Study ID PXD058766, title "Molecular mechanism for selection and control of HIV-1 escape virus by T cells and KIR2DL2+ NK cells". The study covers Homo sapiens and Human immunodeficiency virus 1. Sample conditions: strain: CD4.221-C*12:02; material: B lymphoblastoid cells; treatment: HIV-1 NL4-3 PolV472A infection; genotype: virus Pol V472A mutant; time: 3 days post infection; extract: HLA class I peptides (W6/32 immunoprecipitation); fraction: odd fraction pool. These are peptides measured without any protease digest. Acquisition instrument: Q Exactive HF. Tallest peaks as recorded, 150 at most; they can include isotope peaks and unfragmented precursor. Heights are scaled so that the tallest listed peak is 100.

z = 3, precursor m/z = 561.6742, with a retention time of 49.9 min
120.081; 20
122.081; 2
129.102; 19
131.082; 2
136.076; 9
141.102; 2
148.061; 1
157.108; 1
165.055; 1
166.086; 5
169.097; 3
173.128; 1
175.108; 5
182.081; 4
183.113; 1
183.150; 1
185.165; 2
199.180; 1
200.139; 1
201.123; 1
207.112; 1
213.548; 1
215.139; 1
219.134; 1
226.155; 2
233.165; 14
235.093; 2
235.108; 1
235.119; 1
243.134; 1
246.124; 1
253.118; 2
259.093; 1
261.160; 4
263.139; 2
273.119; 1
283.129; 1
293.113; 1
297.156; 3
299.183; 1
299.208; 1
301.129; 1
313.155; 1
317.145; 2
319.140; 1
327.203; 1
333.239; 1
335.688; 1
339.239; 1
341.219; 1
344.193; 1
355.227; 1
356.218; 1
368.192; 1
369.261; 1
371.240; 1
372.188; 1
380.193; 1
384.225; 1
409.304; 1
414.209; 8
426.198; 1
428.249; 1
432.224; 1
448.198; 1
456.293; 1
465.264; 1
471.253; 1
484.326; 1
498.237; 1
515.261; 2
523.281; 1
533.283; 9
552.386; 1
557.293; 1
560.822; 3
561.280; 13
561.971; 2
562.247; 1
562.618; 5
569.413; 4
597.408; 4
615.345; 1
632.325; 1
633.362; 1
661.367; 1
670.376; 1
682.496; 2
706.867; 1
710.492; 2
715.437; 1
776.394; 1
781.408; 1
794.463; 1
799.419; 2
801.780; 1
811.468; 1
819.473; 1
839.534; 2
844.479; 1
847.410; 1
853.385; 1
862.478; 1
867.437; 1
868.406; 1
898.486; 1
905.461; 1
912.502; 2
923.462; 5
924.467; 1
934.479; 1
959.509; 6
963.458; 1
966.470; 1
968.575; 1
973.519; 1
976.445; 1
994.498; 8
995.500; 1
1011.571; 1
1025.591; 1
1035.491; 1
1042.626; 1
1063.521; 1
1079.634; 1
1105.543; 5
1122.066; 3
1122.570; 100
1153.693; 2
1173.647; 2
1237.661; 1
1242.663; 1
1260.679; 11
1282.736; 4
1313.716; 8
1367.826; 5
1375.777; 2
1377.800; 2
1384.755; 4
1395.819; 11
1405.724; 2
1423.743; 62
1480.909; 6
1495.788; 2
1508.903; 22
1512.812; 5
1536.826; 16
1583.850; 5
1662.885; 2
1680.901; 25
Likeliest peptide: KKNIILEEGKEILVG - 0.99
Molecular formula: C76H135N19O23
Theoretical neutral mass: 1681.9978 Da
Error: +1.8 ppm
Cleavages seen: 12 of 14
Protein match: Cofilin-1 (CFL1, P23528)
Species: Homo sapiens
Peak labels:
b2 2+: 129.102
y2: 175.108
b5 2+: 299.208
b3: 371.240
b4: 484.326
a5: 569.413
b5: 597.408
b11-NH3 2+: 633.362
a6: 682.496
b6: 710.492
y7: 715.437
b7: 839.534
y8: 844.479
b8: 968.575
y9: 973.519
b9: 1025.591
b10: 1153.693
b11: 1282.736
a12: 1367.826
b12-H2O: 1377.800
b12: 1395.819
a13: 1480.909
b13: 1508.903